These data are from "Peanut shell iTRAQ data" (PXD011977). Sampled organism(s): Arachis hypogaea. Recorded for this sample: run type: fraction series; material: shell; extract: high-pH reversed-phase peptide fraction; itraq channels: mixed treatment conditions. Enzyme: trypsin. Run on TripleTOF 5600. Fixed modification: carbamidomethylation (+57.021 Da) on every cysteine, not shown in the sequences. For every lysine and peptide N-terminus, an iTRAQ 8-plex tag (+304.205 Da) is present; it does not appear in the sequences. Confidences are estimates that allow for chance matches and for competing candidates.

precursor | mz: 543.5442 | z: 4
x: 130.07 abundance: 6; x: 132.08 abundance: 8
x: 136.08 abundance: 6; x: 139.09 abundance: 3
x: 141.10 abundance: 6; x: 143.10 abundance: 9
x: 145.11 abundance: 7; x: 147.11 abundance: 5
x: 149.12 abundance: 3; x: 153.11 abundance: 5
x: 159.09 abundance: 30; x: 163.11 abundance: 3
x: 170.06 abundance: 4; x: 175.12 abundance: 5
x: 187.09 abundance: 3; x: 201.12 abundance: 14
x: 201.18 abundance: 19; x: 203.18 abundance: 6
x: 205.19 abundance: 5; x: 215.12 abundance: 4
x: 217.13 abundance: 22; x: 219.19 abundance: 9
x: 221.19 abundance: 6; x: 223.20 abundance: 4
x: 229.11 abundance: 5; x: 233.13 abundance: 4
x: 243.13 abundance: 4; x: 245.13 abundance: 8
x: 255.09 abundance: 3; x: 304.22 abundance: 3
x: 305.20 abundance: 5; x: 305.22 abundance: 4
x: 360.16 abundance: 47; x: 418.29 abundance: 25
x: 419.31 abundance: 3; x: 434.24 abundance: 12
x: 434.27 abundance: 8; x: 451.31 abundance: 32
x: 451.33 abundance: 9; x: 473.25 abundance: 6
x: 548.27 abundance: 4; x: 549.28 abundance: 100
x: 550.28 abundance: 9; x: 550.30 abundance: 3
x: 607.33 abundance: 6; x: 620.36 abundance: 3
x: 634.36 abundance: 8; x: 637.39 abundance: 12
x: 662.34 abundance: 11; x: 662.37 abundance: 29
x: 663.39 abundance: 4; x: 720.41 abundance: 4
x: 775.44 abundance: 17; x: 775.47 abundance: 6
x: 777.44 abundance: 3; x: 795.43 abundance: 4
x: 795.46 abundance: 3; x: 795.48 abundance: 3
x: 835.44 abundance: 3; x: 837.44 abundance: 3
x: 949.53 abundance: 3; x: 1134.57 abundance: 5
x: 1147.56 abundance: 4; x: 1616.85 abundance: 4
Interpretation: EDILPFDIEGTWK, probability 0.99
PTMs: only the fixed ones | Molecular formula: C87[13C]14H155N21[15N]2O29 | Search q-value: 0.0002
Fragment assignments:
* 451.31 = y(1)+
* 637.39 = y(2)+
* 795.46 = y(4)+
* 434.24 = b(1)+
* 549.28 = b(2)+
* 662.37 = b(3)+
* 775.44 = b(4)+
* 1134.57 = b(7)+
* 620.36 = y(2)-NH3+
* 720.41 = y(3)-H2O+
* 777.44 = y(4)-H2O+
* 634.36 = a(3)+
* 159.09 = immonium W